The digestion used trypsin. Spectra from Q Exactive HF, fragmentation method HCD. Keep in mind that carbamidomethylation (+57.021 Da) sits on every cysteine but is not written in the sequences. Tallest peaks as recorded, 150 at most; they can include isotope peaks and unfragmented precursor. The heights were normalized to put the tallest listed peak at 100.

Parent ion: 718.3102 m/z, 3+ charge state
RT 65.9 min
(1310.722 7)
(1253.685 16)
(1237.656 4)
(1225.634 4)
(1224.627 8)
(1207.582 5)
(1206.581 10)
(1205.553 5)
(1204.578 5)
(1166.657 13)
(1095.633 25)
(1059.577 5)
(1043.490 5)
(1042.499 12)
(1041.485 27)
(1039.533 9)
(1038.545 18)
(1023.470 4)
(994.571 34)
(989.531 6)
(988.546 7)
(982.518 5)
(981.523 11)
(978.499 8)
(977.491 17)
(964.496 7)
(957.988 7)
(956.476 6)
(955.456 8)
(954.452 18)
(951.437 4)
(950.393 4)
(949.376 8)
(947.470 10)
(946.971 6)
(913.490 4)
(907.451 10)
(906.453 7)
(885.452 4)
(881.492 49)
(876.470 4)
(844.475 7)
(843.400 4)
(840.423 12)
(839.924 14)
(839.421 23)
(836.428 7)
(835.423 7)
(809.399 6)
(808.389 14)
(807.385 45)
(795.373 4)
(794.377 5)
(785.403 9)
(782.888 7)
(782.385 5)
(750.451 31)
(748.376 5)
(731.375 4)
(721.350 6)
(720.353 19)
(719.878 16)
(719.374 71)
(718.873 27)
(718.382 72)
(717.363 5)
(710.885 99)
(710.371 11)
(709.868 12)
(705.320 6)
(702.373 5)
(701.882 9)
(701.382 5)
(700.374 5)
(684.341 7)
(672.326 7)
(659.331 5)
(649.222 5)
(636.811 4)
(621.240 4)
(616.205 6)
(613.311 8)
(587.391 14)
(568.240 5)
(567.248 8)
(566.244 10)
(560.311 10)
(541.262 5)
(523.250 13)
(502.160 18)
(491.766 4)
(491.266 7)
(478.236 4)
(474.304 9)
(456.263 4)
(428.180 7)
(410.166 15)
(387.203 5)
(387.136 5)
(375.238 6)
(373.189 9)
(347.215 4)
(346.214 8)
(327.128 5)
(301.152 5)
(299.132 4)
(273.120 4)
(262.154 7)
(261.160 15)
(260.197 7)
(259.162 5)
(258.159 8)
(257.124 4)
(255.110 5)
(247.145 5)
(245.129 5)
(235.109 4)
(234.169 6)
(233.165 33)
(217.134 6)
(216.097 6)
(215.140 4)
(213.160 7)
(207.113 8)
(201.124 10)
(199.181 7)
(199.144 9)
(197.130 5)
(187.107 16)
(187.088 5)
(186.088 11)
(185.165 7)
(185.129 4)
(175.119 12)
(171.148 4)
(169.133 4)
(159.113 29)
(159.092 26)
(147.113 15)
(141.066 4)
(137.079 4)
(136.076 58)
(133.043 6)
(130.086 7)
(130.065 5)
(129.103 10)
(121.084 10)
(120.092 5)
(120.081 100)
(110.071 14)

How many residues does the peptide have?
Number of residues: 18.

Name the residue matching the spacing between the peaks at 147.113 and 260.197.
The peaks are 113.084 apart, matching leucine or isoleucine (L/I) with residue mass 113.084.

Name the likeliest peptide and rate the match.
1. SVNPCEDFYSFSCGGWLK [confident, 99%]

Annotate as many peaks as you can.
imm F: 120.081
imm F+i: 121.084
y1-18: 129.103
y1-17: 130.086
imm C(cam): 133.043
imm Y: 136.076
imm Y+i: 137.079
y1: 147.113
imm W: 159.092
a2: 159.113
b2: 187.107
y2: 260.197
b3: 301.152
PCE internal: 387.136
PCED internal: 502.160
y6: 720.353
y7: 807.385
y7+i: 808.389
y7+2i: 809.399
b8: 949.376
y8: 954.452
y8+i: 955.456
y9-18: 1023.470
y9: 1041.485
Probable second peptide in the scan: VLWGPVTAFQYR [z=2] - y1 175.119, b2 213.160, b4 456.263, y4 613.311, y8 981.523, y9 1038.545, y10 1224.627